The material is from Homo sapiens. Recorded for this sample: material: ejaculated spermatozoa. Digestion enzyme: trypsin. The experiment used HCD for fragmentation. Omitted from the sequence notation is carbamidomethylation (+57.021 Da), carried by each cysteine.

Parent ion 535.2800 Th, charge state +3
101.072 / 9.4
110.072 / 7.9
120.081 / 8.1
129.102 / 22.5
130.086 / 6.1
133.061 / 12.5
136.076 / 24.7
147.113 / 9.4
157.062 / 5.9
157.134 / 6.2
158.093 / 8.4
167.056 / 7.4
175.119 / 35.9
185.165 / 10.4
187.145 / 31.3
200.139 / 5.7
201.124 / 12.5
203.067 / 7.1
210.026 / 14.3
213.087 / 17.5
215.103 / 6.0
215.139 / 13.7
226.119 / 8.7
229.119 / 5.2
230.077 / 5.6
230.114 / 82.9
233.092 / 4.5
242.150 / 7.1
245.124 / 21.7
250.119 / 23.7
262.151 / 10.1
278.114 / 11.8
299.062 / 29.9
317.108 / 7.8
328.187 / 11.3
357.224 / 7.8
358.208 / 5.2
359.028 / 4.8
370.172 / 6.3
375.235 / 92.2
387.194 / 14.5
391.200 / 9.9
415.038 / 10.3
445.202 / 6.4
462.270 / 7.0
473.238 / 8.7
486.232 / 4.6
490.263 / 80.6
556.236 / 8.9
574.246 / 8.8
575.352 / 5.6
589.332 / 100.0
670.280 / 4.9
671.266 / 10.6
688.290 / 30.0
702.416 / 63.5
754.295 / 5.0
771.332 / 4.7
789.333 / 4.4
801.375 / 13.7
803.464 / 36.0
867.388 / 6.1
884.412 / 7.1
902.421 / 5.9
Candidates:
#1 SN[+0.9840]NKENITIVDISR: 0.95
PTMs: deamidation on N2; Formula: C66H114N20O26; Precursor mass error: -2.0 ppm; Intensity explained: 62%; Backbone bonds with an ion: 12 of 13; From protein: Transmembrane protein 126A (TMEM126A, Q9H061); Location: 6-19; Measured neutral mass: 1602.818 Da; Order not shown by the fragments: S1-N2
Assigned peaks:
589.332,y5
375.235,y3
490.263,y4
702.416,y6
803.464,y7
175.119,y1
187.145,internal IT-CO
688.290,b6
245.124,y2-NH3
215.139,internal IT
801.375,b7
201.124,internal IS
328.187,internal IVD
671.266,b6-NH3
262.151,y2
556.236,b5-H2O
574.246,b5
473.238,y4-NH3
158.093,y1-NH3
317.108,b3
357.224,y3-H2O
203.067,b2
884.412,b8-H2O
445.202,b4
215.103,internal VD
902.421,b8
230.077,internal N[+0.9840]N
358.208,y3-NH3
229.119,internal DI
670.280,b6-H2O
486.232,internal NKEN